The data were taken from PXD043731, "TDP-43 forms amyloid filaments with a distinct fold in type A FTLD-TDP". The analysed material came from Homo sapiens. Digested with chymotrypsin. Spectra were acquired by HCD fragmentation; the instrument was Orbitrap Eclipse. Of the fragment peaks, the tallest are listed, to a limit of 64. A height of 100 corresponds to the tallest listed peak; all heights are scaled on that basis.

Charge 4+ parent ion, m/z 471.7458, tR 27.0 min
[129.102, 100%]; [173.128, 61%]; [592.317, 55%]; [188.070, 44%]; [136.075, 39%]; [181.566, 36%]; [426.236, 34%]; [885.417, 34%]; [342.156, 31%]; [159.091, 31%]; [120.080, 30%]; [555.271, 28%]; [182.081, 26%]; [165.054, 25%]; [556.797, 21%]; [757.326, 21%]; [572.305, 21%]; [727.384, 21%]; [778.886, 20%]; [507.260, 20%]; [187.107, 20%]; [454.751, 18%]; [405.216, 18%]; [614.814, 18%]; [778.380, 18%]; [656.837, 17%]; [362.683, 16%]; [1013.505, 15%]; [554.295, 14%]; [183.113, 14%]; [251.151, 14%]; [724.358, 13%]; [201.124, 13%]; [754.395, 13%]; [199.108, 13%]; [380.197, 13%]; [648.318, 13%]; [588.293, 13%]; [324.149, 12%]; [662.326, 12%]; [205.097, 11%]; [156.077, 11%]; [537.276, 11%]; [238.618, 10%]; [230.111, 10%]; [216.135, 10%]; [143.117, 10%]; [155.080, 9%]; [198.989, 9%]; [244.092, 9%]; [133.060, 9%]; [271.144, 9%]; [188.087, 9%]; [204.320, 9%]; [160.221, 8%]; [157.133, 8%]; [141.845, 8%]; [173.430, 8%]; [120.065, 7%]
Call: KSLNEEAVKKDNSVHW
P(correct): 99%
PTMs: none
Formula: C82H130N24O27
Matched intensity: 38%
Bond coverage: 10 of 15
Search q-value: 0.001
Order not fixed by the main ion series: K1-S2, N4-E5, D11-V14
Peak labels: 159.091 is Imm-W | 199.108 is b2-NH3 | 205.097 is y1 | 216.135 is b2 | 324.149 is y2-H2O | 342.156 is y2 | 426.236 is b4-NH3 | 507.260 is y8++ | 554.295 is b5-H2O | 555.271 is b5-NH3 | 556.797 is y9++ | 572.305 is b5 | 592.317 is y10++ | 648.318 is y11-NH3++ | 656.837 is y11++ | 757.326 is y6 | 778.380 is y13++ | 778.886 is y13++ M+1 | 885.417 is y7 | 1013.505 is y8